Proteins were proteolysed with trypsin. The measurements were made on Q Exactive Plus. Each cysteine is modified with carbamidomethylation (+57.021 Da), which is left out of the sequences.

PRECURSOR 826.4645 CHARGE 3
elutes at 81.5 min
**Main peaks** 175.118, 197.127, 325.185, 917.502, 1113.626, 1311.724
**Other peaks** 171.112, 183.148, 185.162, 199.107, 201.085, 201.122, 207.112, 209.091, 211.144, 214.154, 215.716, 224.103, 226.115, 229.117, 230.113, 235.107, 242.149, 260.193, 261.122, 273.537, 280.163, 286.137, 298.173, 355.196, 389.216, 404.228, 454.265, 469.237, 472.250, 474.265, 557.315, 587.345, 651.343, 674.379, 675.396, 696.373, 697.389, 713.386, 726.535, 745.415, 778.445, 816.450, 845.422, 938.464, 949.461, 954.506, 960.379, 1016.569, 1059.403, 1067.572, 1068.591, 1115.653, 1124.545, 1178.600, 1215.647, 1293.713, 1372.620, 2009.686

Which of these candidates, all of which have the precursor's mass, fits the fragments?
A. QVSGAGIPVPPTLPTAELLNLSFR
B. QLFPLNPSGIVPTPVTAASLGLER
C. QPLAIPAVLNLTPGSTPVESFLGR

B. Per candidate, the matched b and y ions number 1 for A, 16 for B and 3 for C.

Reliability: high, 98%
Peaks accounted for:
171.112  GI internal
175.118  y1
183.148  PL-CO internal
197.127  VP internal
199.107  PT internal
201.122  VT internal
211.144  PL internal
214.154  a2
230.113  AAS internal
242.149  b2
280.163  VPT-H2O internal
298.173  VPT internal
325.185  PLN internal
355.196  PSGI internal
389.216  b3
454.265  PSGIV internal
469.237  b4-NH3
472.250  FPLN internal
474.265  y4
557.315  y11²⁺
587.345  y5
674.379  y6
696.373  b6-NH3
697.389  y14-NH3²⁺
713.386  b6
745.415  y7
816.450  y8
917.502  y9
954.506  b9
1016.569  y10
1067.572  b10
1113.626  y11
1293.713  y13-H2O
1311.724  y13